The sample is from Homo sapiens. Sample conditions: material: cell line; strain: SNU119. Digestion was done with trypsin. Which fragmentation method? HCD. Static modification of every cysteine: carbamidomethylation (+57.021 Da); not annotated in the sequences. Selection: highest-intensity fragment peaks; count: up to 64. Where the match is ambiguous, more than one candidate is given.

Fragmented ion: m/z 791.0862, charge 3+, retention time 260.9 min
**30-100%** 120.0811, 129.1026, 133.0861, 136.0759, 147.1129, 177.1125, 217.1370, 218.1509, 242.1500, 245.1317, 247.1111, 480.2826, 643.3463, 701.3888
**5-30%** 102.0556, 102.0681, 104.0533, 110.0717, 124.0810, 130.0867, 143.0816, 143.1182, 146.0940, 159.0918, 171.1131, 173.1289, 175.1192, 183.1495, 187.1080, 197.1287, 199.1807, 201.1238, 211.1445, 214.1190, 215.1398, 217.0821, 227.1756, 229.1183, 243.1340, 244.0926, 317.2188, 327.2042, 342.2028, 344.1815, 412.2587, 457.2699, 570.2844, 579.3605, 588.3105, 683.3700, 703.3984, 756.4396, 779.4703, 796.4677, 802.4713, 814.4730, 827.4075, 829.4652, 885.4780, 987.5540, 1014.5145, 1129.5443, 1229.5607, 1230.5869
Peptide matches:
* MLLTEILLDVTDEEIYYVAK (confidence 0.99)
Formula: C109H175N21O35S
Monoisotopic mass: 2370.2280 Da
Share of listed intensity explained: 45%
Source protein: Arginine/serine-rich protein PNISR (PNISR, Q8TF01)
Position in protein: 340-359
Organism: Homo sapiens
Precursor neutral mass: 2370.237 Da
Residues the ladder does not order: M1-L2, L3-E5, L8-V10
Matched peaks: 136.0759 immonium Y, 217.1370 a2, 129.1026 y1-H2O, 643.3463 y5, 701.3888 b6, 218.1509 y2, 245.1317 b2, 480.2826 y4, 147.1129 y1, 1230.5869 y10, 814.4730 b7, 1129.5443 y9, 201.1238 y2-NH3, 756.4396 y6, 317.2188 y3, 342.2028 internal LLD, 885.4780 y7, 588.3105 b5, 104.0533 immonium M, 683.3700 b6-H2O, 102.0556 immonium E, 827.4075 y14-NH3²⁺, 130.0867 y1-NH3, 344.1815 internal LTE, 1014.5145 y8, 457.2699 internal LLTE, 796.4677 b7-H2O